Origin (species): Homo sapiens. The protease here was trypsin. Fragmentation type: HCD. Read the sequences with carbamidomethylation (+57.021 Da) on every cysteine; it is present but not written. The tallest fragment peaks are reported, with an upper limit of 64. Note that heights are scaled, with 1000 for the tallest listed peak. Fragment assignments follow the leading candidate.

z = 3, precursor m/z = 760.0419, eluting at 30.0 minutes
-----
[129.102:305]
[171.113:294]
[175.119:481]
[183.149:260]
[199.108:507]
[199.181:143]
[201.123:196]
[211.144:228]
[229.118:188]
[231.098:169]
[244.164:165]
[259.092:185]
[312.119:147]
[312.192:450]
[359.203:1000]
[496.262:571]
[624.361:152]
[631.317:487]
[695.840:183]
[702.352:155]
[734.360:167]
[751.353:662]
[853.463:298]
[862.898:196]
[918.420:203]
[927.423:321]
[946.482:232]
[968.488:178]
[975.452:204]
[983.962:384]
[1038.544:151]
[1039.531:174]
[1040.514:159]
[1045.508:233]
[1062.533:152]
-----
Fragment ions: 175.119 y1 +R | 359.203 y3 +PS | 496.262 y4 +H | 624.361 y5 +K | 853.463 y7 +TQ | 968.488 y8 +N(+0.98) | 1039.531 y9 +A | 862.898 y15++ | 927.423 y16++ +E | 983.962 y17++ +I | 1040.514 y18++ +I | 199.108 b2 +TP | 312.192 b3 +I | 918.420 y16-H2O++ | 975.452 y17-NH3++ | 171.113 a2 | 183.149 internal PI-CO | 211.144 internal PI | 231.098 internal EE-CO | 259.092 internal EE
Plausible peptides:
* TPIIEEEQNNAAN(+0.98)TQKHPSR, likely
* TPIIEEEQN(+0.98)NAANTQKHPSR, unlikely
Same sequence; the site is what is uncertain.